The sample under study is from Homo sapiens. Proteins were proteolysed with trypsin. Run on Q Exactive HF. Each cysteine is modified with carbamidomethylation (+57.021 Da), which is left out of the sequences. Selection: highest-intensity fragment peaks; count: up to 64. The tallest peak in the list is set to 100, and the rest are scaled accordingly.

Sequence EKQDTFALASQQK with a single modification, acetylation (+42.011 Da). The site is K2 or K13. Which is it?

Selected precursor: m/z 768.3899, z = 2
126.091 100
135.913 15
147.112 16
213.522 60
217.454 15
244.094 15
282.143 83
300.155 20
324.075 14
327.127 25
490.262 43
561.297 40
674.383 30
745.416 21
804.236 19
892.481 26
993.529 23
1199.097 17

The modification lies on K2, hence EK(ac)QDTFALASQQK. The signal assigned to y4 at 490.262, y5 at 561.297 and y6 at 674.383 is compatible with K2 and not with K13.

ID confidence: 0.98
Fragment matches:
  147.112 y1 +K
  490.262 y4 +SQQ
  561.297 y5 +A
  674.383 y6 +L
  745.416 y7 +A
  892.481 y8 +F
  993.529 y9 +T
  300.155 b2 +EK(ac)
  282.143 b2-H2O
  244.094 QD internal
  126.091 imm K(ac)-NH3